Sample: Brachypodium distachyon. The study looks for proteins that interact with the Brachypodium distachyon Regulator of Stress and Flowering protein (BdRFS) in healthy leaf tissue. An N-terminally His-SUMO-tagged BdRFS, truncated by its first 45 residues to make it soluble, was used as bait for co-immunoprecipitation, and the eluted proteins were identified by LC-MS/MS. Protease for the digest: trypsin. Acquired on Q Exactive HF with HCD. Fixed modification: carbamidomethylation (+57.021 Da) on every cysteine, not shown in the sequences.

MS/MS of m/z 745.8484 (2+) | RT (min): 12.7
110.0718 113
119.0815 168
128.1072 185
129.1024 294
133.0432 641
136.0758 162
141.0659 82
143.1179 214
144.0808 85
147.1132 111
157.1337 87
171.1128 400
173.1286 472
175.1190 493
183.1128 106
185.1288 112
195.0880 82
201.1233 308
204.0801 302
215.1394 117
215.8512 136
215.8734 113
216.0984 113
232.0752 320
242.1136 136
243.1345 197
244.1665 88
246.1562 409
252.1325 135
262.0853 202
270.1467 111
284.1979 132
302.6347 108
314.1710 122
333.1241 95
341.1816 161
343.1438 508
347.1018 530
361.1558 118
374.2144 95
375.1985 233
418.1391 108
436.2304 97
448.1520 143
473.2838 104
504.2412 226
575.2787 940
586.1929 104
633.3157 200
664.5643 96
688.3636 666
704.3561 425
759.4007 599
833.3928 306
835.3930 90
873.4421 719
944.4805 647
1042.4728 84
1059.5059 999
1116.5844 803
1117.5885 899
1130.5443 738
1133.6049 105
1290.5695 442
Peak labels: 175.1190 [y1], 246.1562 [y2], 375.1985 [y3], 504.2412 [y4], 575.2787 [y5], 688.3636 [y6], 759.4007 [y7], 873.4421 [y8], 944.4805 [y9], 1059.5059 [y10], 1130.5443 [y11], 1290.5695 [y12], 201.1233 [b2], 361.1558 [b3], 1042.4728 [y10-NH3], 183.1128 [b2-H2O], 343.1438 [b3-H2O], 173.1286 [a2], 157.1337 [internal-AI-CO], 185.1288 [internal-AI], 204.0801 [internal-CA-CO], 232.0752 [internal-CA], 262.0853 [internal-TC], 314.1710 [internal-IAE], 333.1241 [internal-TCA], 347.1018 [internal-CAD], 418.1391 [internal-CADA], 448.1520 [internal-TCAD], 133.0432 [imm. C(cam)]
Top hit: VTCADANAIAEEAR (0.99)
Elemental formula: C59H99N19O24S
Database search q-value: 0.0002
Protein: Glycine cleavage system P protein (LOC100845191, I1HQW3)
Protein's organism: Brachypodium distachyon
Residues whose order the peaks leave open: V1-T2